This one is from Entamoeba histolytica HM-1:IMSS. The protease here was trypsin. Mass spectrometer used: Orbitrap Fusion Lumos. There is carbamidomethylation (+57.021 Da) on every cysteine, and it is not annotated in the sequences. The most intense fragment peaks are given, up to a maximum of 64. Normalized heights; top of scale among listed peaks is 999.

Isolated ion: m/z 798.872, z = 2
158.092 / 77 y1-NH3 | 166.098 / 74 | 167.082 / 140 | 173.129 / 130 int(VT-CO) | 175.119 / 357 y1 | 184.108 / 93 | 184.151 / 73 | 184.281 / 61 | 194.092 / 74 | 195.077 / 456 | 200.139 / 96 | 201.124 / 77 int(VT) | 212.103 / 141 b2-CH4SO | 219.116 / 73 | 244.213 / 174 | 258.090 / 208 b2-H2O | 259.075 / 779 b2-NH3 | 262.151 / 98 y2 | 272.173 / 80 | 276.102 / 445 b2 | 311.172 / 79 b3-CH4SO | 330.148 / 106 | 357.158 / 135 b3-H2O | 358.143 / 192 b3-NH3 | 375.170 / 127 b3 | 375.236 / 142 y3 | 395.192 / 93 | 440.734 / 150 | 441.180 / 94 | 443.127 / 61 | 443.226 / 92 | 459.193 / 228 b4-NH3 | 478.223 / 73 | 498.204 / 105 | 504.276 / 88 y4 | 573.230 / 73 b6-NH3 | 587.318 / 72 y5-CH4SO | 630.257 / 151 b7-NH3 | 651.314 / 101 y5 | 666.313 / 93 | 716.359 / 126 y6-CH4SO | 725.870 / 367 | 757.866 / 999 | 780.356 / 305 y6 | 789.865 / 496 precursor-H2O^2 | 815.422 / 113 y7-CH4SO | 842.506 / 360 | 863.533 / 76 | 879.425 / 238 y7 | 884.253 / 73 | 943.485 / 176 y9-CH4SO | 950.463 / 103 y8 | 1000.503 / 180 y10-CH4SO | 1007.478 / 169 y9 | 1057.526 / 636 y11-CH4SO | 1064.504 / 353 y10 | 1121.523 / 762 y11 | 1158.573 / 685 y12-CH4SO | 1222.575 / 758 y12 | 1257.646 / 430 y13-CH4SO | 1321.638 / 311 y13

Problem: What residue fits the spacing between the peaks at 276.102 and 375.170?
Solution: The two peaks differ by 99.068; this matches valine (V), residue mass 99.068.

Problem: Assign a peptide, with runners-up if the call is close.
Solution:
  QM[Oxidation]VTGGGAVEM[Oxidation]EISR (99%)